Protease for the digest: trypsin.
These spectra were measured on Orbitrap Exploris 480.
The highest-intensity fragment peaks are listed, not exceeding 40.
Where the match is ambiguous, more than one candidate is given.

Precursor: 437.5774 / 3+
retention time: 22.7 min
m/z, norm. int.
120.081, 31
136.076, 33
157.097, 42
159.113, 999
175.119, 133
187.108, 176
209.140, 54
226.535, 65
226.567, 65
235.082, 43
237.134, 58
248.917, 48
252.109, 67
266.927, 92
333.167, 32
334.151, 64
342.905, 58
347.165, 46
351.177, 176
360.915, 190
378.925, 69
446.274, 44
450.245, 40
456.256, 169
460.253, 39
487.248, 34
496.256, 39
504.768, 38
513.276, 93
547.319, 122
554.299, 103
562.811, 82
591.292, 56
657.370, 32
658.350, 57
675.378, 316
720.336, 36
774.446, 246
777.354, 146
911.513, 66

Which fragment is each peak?
159.113 is a2, 175.119 is y1, 187.108 is b2, 209.140 is int(HV-CO), 237.134 is int(HV), 252.109 is int(NH), 351.177 is int(VNH), 446.274 is y4, 450.245 is int(VVNH), 456.256 is y8 2+, 504.768 is y9-NH3 2+, 513.276 is y9 2+, 547.319 is y5, 554.299 is y10-NH3 2+, 562.811 is y10 2+, 657.370 is y6-H2O, 658.350 is y6-NH3, 675.378 is y6, 774.446 is y7, 911.513 is y8

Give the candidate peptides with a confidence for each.
SVVNHVQTSLAR, probability 99%

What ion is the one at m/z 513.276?
The annotation at m/z 513.276 is y9 2+, which stands for the last 9 residues (NHVQTSLAR), charge 2+.

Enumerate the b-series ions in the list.
b2.

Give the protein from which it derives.
Alpha-1,4 glucan phosphorylase (DAEQUDRAFT_717076, A0A165M194, Daedalea quercina), residues 63 to 74 (shared; other genes: 1).